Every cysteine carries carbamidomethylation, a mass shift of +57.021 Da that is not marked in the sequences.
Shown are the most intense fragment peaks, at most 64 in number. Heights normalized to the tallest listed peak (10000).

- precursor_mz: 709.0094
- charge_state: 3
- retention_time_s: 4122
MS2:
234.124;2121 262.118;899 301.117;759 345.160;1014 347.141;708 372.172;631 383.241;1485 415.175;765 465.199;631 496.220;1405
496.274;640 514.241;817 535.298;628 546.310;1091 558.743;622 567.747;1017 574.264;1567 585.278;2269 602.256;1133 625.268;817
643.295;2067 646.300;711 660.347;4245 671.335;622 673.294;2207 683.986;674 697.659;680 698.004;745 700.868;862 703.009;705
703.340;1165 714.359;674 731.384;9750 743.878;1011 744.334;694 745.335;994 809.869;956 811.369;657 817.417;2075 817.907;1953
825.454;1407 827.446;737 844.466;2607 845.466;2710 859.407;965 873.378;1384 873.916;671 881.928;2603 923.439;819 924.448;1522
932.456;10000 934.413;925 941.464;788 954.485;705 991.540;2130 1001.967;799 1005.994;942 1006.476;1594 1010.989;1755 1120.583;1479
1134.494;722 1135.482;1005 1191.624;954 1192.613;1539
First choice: NFTEFSHAAEFLANYHVK
Est. probability: 0.99
Chemical formula: C99H137N25O28
Theoretical neutral mass: 2124.0065 Da
Mass error: -0.1 ppm
Matched intensity: 60%
Bonds covered: 13 of 17
Observed mass: 2124.006 Da
Fragment ions: 234.124 is a2, 262.118 is b2, 345.160 is b3-H2O, 383.241 is y3, 415.175 is internal-NYH, 465.199 is internal-TEFS, 496.274 is y8 2+, 514.241 is internal-NYHV, 546.310 is y4, 558.743 is b10-H2O 2+, 567.747 is b10 2+, 660.347 is y5, 703.009 is parent-H2O 3+, 703.340 is parent-NH3 3+, 714.359 is y6-NH3, 731.384 is y6, 743.878 is y13 2+, 817.417 is y14 2+, 827.446 is y7-NH3, 844.466 is y7, 845.466 is y7 iso1, 881.928 is y15 2+, 923.439 is y16-H2O 2+, 932.456 is y16 2+, 934.413 is b8, 991.540 is y8, 1005.994 is y17 2+, 1120.583 is y9, 1134.494 is b10, 1191.624 is y10

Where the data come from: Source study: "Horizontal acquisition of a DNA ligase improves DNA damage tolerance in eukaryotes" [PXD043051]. The sample originates from Adineta vaga. Recorded for this sample: material: whole animal soluble protein extract. The peptides result from digestion with trypsin. Note that the instrument was timsTOF Pro.